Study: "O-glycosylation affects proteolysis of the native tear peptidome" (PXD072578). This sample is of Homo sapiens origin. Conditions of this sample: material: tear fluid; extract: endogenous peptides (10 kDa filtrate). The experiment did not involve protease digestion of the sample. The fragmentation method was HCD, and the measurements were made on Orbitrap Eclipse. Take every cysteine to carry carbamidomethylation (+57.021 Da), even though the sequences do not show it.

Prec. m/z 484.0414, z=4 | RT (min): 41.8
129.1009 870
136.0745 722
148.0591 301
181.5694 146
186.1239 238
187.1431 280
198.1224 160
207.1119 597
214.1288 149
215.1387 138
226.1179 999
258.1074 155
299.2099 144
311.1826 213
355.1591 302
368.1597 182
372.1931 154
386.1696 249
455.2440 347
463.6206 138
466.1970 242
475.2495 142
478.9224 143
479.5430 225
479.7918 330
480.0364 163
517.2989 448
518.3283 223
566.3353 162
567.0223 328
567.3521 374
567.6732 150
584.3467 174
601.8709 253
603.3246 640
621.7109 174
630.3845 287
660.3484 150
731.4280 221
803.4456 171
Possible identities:
1) AYEKRVLITKTLGKIAE: 0.90
PTMs: none | Elemental formula: C88H153N23O25 | Error: -2.2 ppm | Share of listed intensity explained: 37% | Cleavages seen: 5 of 16 | From protein: Secretoglobin family 1D member 1 (SCGB1D1, O95968) | Measured neutral mass: 1932.136 Da
Annotated peaks:
  136.0745 imm Y
  148.0591 y1
  207.1119 a2
  299.2099 internal LGK
  479.5430 parent-H2O++++
  479.7918 parent-NH3++++
  517.2989 y5
  567.0223 y15+++
  567.3521 y15+++ iso1
  601.8709 b10++
  630.3845 y6
  731.4280 y7